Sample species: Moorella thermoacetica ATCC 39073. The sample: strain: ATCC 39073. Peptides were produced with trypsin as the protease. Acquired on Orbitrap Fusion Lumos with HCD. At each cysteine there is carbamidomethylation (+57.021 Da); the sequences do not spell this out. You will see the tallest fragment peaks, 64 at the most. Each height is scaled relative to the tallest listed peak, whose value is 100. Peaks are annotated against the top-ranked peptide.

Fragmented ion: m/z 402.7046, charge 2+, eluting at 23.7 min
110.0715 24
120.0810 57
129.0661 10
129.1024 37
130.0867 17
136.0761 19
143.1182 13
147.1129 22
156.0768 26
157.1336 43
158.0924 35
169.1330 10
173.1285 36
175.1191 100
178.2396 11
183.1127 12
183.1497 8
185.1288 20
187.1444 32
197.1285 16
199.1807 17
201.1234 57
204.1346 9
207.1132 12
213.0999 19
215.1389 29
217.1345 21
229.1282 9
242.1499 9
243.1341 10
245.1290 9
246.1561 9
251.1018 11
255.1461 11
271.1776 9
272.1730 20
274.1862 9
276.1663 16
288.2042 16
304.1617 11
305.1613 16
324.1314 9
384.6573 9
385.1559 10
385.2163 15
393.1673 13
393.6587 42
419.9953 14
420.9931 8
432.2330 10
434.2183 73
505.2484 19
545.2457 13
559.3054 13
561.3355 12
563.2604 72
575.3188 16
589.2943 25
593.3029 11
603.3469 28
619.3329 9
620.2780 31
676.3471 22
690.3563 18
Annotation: 129.07: b2, 158.09: y1-NH3, 175.12: y1, 229.13: y2-NH3, 242.15: b3, 246.16: y2, 434.22: y4, 545.25: y5-H2O, 563.26: y5, 676.35: y6
Putative peptide: GALEGMAR (0.98)
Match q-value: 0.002
Taxon: Moorella thermoacetica
Precursor neutral mass: 803.395 Da
Stretches of unproven order: G1-A2, G5-M6